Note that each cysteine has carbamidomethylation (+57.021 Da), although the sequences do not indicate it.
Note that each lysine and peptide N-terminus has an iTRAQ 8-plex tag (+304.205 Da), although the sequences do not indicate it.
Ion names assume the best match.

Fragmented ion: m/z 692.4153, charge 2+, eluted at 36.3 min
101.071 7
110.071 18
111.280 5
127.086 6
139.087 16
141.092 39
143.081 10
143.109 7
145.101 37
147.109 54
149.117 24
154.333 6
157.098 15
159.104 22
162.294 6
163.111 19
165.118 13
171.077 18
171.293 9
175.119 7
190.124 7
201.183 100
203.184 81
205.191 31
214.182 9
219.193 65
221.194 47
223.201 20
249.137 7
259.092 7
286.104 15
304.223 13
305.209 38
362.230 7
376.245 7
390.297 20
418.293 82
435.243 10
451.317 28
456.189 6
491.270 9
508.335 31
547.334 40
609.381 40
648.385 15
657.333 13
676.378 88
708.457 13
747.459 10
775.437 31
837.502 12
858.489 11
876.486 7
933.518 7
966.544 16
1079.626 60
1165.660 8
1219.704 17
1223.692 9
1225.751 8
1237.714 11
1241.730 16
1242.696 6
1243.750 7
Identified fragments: 305.21 intact tag, 390.30 a1, 418.29 b1, 451.32 y1, 508.34 y2, 547.33 b2, 609.38 y3, 648.39 a3, 676.38 b3, 708.46 y4, 775.44 b4, 837.50 y5, 858.49 b5-H2O, 876.49 b5, 933.52 b6, 966.54 y6
Match: LEEVTGK [0.99]
Molecular formula: C47[13C]14H106N14[15N]2O19
Intensity explained: 34%
Bonds covered: 6 of 6
Taxon: Capra hircus
Measured neutral mass: 1382.816 Da
Residues the ladder does not order: none

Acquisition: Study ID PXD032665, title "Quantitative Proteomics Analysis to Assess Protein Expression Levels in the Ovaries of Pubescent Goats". The sample derives from Capra hircus. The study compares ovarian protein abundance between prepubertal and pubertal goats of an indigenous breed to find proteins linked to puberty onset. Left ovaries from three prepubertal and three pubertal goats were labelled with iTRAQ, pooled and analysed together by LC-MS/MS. The sample: strain: Anhui white goat; material: ovary; itraq mix: prepubertal and pubertal ovaries. Proteolysis was carried out with trypsin. Instrument of acquisition: Q Exactive HF.